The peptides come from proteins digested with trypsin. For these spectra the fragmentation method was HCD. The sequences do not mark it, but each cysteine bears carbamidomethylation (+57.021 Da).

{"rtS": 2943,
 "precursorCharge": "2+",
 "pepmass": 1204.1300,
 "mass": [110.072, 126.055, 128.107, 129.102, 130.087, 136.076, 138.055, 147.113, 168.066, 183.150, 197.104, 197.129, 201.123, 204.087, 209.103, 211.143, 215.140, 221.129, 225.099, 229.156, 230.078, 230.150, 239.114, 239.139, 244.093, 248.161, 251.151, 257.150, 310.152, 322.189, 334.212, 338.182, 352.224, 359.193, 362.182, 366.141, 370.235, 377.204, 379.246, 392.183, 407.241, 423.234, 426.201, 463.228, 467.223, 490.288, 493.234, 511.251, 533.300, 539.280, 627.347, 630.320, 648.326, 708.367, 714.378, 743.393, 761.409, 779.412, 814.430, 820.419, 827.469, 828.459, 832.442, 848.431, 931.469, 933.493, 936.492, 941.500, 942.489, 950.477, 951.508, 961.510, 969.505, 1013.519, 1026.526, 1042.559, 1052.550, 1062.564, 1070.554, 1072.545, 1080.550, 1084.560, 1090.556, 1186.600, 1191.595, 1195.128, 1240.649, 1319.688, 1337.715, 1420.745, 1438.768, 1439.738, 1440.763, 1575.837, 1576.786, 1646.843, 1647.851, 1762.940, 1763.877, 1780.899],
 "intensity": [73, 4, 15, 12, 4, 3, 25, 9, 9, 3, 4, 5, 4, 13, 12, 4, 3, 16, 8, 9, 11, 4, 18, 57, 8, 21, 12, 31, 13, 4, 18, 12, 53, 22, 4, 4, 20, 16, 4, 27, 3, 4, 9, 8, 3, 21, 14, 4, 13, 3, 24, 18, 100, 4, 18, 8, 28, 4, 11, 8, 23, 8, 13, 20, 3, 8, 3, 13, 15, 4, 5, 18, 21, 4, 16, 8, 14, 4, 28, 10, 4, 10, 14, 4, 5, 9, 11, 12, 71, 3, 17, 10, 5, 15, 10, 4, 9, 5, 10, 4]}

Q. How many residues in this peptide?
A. Number of residues: 22.

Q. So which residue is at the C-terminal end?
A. K = lysine.

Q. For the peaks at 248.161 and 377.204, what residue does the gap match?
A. Observed 129.043, residue mass 129.043, matched to glutamate (E).

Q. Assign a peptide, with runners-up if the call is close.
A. {"[Acetyl]-LTLYDIAHTPGVAADLSHIETK": "secure, 99%"}

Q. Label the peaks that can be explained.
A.
y1 +K	147.113
y2 +T	248.161
y3 +E	377.204
y4 +I	490.288
y5 +H	627.347
y6 +S	714.378
y7 +L	827.469
y8 +D	942.489
y9 +A	1013.519
y10 +A	1084.560
y12 +GV	1240.649
y13 +P	1337.715
y14 +T	1438.768
y15 +H	1575.837
y16 +A	1646.843
b2 +[Acetyl]-LT	257.150
b3 +L	370.235
b4 +Y	533.300
b5 +D	648.326
b6 +I	761.409
b7 +A	832.442
b8 +H	969.505
b9 +T	1070.554
b17	1780.899
b20^2+ +HIE	1080.550
y1-18	129.102
y1-17	130.087
y2-18	230.150
y3-18	359.193
y13-18	1319.688
y14-18	1420.745
y15-18^2+	779.412
b2-18	239.139
b3-18	352.224
b5-18	630.320
b6-18	743.393
b7-18	814.430
b8-18	951.508
b9-18	1052.550
b18-18^2+	950.477
a1	128.107
a2	229.156
a9	1042.559
precursor-18^2+	1195.128
SH-28 internal	197.104
TL-18 internal	197.129
LS internal	201.123
AH internal	209.103
TL internal	215.140
SH internal	225.099
HT internal	239.114
HI internal	251.151
AHT internal	310.152
IAH internal	322.189
LSH internal	338.182
LYD internal	392.183
IAHT internal	423.234
SHIE internal	467.223
TLYD internal	493.234
PGVAAD internal	511.251
immonium H	110.072
immonium Y	136.076

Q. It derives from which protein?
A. Malate dehydrogenase, mitochondrial (MDH2, P40926), residues 53 to 74.